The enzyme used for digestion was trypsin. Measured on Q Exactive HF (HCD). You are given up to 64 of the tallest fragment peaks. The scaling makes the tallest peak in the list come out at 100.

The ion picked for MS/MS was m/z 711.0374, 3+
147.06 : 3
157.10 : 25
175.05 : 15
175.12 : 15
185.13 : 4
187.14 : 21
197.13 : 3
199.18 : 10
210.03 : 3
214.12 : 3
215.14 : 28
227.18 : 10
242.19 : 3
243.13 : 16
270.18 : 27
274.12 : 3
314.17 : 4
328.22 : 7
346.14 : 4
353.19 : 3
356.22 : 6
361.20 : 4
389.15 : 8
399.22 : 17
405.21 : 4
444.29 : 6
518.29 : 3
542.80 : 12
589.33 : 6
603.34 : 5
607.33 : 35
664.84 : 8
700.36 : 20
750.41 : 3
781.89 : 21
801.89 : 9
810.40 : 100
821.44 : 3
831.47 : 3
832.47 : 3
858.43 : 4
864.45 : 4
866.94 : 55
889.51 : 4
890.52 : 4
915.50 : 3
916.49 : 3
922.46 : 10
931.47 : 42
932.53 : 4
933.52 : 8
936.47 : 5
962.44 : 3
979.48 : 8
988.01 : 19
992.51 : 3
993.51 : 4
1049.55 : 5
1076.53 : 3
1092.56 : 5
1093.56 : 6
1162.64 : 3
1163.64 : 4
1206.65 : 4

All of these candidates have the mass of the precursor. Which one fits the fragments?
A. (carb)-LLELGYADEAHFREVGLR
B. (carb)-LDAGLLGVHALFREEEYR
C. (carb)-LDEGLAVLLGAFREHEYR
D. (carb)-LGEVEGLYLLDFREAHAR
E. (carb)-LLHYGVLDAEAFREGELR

The answer is A, (carb)-LLELGYADEAHFREVGLR. Looking at matched b and y ions, we get 15 for A, 3 for B, 3 for C, 4 for D and 7 for E.

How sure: 0.85
Labelled peaks:
157.10	b1
175.12	y1
215.14	internal LE-CO
242.19	a2
243.13	internal LE
270.18	b2
356.22	y6-H2O++
399.22	b3
444.29	y4
542.80	y9++
607.33	y10++
664.84	y11++
700.36	y12++
781.89	y13++
801.89	y14-NH3++
810.40	y14++
858.43	y15-NH3++
866.94	y15++
922.46	b16++
931.47	y16++
988.01	y17++